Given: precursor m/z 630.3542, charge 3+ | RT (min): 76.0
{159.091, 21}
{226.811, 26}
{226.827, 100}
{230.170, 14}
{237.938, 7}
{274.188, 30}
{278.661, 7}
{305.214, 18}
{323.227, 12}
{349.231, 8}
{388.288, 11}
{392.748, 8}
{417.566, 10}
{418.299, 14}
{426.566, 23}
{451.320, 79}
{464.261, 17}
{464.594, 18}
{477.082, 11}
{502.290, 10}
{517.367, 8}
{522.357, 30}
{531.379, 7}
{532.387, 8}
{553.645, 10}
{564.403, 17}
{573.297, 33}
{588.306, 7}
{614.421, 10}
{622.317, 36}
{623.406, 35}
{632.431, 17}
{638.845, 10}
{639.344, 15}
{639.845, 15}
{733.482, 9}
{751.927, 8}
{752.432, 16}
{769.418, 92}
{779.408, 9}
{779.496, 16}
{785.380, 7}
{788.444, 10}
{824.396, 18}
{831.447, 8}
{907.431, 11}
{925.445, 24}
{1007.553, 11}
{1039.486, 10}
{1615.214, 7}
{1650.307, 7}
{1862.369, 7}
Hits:
- (tmtpro)-LLTTC(cam)NIPVPSDVR: confident, 99%
Molecular formula: C76[13C]7H142N20[15N]2O25S
Calculated monoisotopic mass: 1888.0413 Da
Precursor mass error: -0.3 ppm
Bond coverage: 8 of 13
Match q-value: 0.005
Ion assignments: 274.19 y2; 305.21 tag ion; 418.30 b1; 531.38 b2; 573.30 y5; 614.42 b3-H2O; 632.43 b3; 733.48 b4; 769.42 y7; 1007.55 b6

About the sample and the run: Peptides were produced with trypsin as the protease. The spectra were recorded on Orbitrap Fusion Lumos.